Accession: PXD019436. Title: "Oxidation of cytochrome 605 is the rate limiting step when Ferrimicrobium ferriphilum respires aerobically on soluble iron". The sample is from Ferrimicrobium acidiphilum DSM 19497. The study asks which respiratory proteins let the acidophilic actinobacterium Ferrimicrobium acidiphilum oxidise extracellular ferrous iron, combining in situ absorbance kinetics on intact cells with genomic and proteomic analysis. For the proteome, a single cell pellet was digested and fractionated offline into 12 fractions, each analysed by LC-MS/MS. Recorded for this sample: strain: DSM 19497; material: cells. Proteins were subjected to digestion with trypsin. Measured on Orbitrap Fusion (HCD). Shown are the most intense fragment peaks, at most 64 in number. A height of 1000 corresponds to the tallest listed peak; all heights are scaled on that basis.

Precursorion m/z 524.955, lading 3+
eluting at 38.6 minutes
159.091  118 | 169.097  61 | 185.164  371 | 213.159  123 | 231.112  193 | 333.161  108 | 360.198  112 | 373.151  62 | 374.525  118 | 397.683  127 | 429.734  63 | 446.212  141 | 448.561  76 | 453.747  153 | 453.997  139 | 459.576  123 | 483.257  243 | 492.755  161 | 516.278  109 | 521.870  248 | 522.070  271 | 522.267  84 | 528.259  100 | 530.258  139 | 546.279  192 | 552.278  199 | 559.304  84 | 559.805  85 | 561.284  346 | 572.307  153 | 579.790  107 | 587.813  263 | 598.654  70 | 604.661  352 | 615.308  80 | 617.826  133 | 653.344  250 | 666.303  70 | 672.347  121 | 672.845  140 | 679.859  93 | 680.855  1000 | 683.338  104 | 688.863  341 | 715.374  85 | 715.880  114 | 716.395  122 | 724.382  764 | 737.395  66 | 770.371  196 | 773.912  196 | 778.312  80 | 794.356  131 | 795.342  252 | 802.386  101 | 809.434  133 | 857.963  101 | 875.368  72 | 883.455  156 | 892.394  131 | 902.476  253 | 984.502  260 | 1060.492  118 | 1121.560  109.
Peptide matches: {"VIWGSKWDELLAR": 0.99}
Modifications: none; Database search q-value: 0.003; Species: Ferrimicrobium acidiphilum; Observed mass: 1571.843 Da; Order not shown by the fragments: S5-K6, D8-R13
Annotation:
159.091,imm. W
185.164,a2
213.159,b2
559.304,y9^2
559.805,y9^2 M+1
587.813,y10^2
672.347,y11-NH3^2
672.845,y11-NH3^2 M+1
680.855,y11^2
716.395,y6
737.395,y12^2
902.476,y7
Further peaks fit a co-eluting peptide: QFNGVHEPPAVAAALHTLSHWNAR, charge 5, m/z 525.47; its peaks: y3 360.198, y4 546.279, y5 683.338, y6 770.371, y7 883.455, y8 984.502, y9 1121.560